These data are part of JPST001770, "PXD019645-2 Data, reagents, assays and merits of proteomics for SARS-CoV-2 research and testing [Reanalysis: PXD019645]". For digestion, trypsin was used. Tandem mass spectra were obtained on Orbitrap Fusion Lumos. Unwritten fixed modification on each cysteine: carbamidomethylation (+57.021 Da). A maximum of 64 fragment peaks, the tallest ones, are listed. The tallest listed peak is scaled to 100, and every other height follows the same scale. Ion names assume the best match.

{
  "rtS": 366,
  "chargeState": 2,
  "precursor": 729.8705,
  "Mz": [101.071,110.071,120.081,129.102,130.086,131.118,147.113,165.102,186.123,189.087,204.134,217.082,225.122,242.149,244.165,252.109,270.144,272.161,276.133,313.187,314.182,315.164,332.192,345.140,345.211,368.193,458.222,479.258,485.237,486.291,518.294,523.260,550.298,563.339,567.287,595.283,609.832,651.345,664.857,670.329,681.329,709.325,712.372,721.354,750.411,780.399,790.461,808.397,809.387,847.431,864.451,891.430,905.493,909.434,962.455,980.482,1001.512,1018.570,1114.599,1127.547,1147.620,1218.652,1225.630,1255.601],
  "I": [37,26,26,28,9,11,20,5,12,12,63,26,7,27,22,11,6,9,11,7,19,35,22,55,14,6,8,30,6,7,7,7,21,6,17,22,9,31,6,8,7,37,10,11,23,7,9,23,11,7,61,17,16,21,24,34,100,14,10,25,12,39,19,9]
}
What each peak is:
immonium Q 101.07
immonium H 110.07
immonium F 120.08
y1-H2O 129.10
y1-NH3 130.09
y1 147.11
y2-H2O 186.12
a2 189.09
y2 204.13
b2 217.08
int QL 242.15
int HN 252.11
int VTA 272.16
int FQ 276.13
y3-H2O 314.18
y3-NH3 315.16
y3 332.19
b3 345.14
b4 458.22
y4 479.26
y5 550.30
a5 567.29
b5 595.28
y6 651.35
a6 681.33
b6 709.33
prec-NH3^2 721.35
y7 750.41
a7 780.40
b7 808.40
y8-NH3 847.43
y8 864.45
b8-H2O 891.43
b8 909.43
b9 980.48
y9 1001.51
y10 1114.60
b10 1127.55
y11-NH3 1225.63
b11 1255.60
Top candidate: SEQLHNVTAFQGK 99%
Modifications: none
Share of listed intensity explained: 79%
Backbone bonds with an ion: 11 of 12
Observed mass: 1457.726 Da
Residues whose order the peaks leave open: S1-E2